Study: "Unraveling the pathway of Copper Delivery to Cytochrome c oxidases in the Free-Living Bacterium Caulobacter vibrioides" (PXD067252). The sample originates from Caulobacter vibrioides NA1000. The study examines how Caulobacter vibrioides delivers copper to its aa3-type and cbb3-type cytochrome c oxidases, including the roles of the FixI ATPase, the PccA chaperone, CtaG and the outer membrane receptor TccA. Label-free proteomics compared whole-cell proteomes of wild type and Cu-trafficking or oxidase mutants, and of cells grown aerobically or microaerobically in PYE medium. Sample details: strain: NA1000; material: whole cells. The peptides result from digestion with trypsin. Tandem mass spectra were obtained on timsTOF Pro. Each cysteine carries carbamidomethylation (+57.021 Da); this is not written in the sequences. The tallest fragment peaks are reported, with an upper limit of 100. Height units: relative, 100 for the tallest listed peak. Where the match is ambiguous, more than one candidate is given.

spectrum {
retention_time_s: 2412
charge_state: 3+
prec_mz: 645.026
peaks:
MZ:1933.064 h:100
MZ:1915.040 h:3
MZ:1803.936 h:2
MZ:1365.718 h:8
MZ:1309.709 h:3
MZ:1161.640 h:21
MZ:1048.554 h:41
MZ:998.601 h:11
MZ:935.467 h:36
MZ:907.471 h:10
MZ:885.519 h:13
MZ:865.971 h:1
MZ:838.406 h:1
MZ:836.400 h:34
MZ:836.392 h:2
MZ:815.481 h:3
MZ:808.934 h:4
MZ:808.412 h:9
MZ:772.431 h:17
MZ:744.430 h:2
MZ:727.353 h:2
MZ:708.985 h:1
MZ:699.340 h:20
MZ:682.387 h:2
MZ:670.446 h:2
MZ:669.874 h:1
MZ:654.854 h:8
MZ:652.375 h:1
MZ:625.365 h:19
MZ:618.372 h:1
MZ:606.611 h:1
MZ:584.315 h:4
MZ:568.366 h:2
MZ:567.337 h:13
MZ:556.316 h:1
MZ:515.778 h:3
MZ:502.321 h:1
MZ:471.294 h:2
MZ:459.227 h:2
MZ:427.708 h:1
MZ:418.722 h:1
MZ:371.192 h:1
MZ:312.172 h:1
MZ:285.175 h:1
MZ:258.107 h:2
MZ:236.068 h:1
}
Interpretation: GRGEALDHVLLFGPPGLGK
Probability: 99%
Modified residues: none
Precursor neutral mass: 1932.056 Da
Residues the ladder does not order: G1-L6, P15-G16, L17-K19
Peak identities: precursor at 1933.064; b10 at 1048.554; b9 at 935.467; b8 at 836.400; b11 at 1161.640; b7 at 699.340; y7 at 625.365; y8 at 772.431; y9 at 885.519; y10 at 998.601; a9 at 907.471; b12^2 at 654.854; b13 at 1365.718; b6 at 584.315; b16^2 at 808.934; b10-H2O^2 at 515.778; y5 at 471.294; b9-H2O^2 at 459.227; int(GEA) at 258.107; int(GEAL) at 371.192; a6 at 556.316